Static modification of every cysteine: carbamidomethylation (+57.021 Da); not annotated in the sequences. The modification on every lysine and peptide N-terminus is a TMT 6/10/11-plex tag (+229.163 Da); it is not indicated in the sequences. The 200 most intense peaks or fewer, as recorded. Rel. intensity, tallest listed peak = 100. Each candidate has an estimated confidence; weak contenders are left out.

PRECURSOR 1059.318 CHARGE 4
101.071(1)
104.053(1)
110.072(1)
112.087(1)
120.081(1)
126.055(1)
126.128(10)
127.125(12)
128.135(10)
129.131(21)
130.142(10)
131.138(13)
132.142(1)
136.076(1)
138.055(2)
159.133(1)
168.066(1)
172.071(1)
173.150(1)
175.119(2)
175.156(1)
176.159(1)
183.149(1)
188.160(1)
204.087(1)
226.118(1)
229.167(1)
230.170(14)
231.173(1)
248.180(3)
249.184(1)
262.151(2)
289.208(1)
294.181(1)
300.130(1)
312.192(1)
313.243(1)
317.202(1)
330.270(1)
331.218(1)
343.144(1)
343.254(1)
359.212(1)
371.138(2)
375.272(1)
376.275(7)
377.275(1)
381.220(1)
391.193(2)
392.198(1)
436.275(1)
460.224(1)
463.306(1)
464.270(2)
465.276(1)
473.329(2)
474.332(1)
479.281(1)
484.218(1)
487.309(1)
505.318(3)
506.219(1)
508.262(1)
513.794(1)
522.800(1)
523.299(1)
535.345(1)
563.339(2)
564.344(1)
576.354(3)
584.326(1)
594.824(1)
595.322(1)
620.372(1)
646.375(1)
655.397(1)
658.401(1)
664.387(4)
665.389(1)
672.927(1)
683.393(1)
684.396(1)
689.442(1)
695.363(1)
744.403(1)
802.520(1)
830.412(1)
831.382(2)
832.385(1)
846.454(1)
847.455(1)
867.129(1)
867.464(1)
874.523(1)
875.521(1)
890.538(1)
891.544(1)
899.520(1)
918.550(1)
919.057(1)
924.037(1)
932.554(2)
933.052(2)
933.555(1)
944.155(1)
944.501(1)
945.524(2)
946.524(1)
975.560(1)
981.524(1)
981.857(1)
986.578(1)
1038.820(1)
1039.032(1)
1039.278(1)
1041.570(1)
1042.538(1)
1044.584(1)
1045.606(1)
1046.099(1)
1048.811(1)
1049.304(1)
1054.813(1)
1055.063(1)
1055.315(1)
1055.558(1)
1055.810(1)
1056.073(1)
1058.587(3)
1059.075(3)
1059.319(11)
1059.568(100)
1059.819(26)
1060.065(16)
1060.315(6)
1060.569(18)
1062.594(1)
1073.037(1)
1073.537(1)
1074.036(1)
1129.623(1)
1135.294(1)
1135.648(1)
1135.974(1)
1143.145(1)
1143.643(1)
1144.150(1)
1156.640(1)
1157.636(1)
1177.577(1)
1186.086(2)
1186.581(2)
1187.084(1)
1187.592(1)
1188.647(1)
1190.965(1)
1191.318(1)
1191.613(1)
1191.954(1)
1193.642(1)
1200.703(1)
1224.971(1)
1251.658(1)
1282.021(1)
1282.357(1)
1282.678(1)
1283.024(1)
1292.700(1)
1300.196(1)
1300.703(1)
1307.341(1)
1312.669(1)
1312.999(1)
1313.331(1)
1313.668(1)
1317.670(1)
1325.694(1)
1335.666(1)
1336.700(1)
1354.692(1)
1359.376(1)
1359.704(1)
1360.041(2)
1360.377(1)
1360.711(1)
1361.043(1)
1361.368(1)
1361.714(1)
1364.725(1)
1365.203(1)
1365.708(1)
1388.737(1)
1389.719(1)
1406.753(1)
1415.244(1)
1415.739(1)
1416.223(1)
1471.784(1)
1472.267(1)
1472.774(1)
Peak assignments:
101.071,imm Q
104.053,imm M
112.087,imm R-NH3
120.081,imm F
126.128,reporter ion
127.125,reporter ion
128.135,reporter ion
129.131,reporter ion
130.142,reporter ion
131.138,reporter ion
132.142,reporter ion isotope
175.119,y1
230.170,intact tag
231.173,intact tag isotope
262.151,y2
289.208,a1
294.181,int(TPL-H2O)
312.192,int(TPL)
317.202,b1
391.193,y3
392.198,y3 isotope
436.275,a2
464.270,b2
465.276,b2 isotope
506.219,y4
535.345,a3
563.339,b3
564.344,b3 isotope
594.824,y8++
595.322,y8++ isotope
646.375,b4-H2O
655.397,int(AEKP)
664.387,b4
665.389,b4 isotope
744.403,y11++
831.382,y7
832.385,y7 isotope
874.523,b6
875.521,b6 isotope
924.037,b13-NH3++
932.554,b13++
933.052,b13++ isotope
933.555,b13++ 2nd isotope
975.560,b7
981.524,y22+++
981.857,y22+++ isotope
1044.584,b8-H2O
1045.606,b15++
1046.099,b15++ isotope
1054.813,prec-H2O++++
1055.063,prec-NH3++++
1055.315,prec-NH3++++ isotope
1055.558,prec-NH3++++ 2nd isotope
1055.810,prec-NH3++++ 3rd isotope
1059.319,prec++++
1062.594,b8
1073.037,y17++
1073.537,y17++ isotope
1074.036,y17++ 2nd isotope
1129.623,b17-NH3++
1135.294,b25+++
1177.577,y19-NH3++
1186.086,y19++
1186.581,y19++ isotope
1187.084,y19++ 2nd isotope
1187.592,y19++ 3rd isotope
1188.647,y8
1190.965,y28+++
1193.642,b9
1282.021,b29+++
1282.357,b29+++ isotope
1292.700,b10
1317.670,y9
1364.725,y20++
1388.737,y10
1415.244,y21++
1415.739,y21++ isotope
1471.784,y22++
Suggested sequence: SFVTPLTSMVITKPEGQEQSQVAEKPVEDESR, secure, 99%
Modified residues: only the fixed ones
Matched intensity: 38%
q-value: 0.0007
Species: Bos taurus
Neutral mass: 4233.243 Da
Order not shown by the fragments: P5-L6, P14-E15, G16-Q21, P26-E28

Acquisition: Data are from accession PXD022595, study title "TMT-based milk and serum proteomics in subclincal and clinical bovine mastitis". This one is from Bos taurus. Conditions of this sample: material: serum. Proteins were digested with trypsin. Acquisition was done on Q Exactive.